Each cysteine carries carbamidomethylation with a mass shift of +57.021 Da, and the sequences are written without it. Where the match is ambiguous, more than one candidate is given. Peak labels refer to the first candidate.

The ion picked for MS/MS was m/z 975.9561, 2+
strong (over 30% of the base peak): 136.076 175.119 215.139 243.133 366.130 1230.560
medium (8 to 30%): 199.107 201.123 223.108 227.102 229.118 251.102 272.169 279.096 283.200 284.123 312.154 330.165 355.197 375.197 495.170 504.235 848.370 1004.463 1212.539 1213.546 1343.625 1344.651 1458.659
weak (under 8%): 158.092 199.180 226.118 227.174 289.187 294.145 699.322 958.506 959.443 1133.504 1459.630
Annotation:
175.12: y1+ +R
375.20: y3+ +AE
504.24: y4+ +E
848.37: y7+ +SQE
1133.50: y10+ +EGV
1230.56: y11+ +P
1343.63: y12+ +L
1458.66: y13+ +D
243.13: b2+ +LE
330.17: b3+ +S
1004.46: b9+
158.09: y1-NH3+
1212.54: y11-H2O+
1213.55: y11-NH3+
312.15: b3-H2O+
215.14: a2+
199.11: internal PE-CO
201.12: internal DL-CO
223.11: internal SY-CO
227.10: internal PE
229.12: internal DL
251.10: internal SY
279.10: internal YD
284.12: internal PEG
366.13: internal SYD
495.17: internal ESYD
136.08: Imm-Y
Shortlist: {"LESYDLPEGVSQEEAER": "99%"}
Modified residues: none; Elemental formula: C82H127N21O34; Intensity explained: 86%; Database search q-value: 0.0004; Source protein: Protein kinase domain-containing protein (CHLRE_03g164250v5, A0A2K3DWM0); Location: 1202-1218; Taxon: Chlamydomonas reinhardtii; Observed mass: 1949.898 Da; Stretches of unproven order: L1-E2, E8-G9, S11-E13, A15-E16

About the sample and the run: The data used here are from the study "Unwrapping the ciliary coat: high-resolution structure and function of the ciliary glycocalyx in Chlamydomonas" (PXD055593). Organism: Chlamydomonas reinhardtii. Conditions of this sample: strain: M32; genotype: wild type; material: isolated cilia. Proteins were digested with trypsin. Spectra were recorded on Q Exactive HF using HCD fragmentation.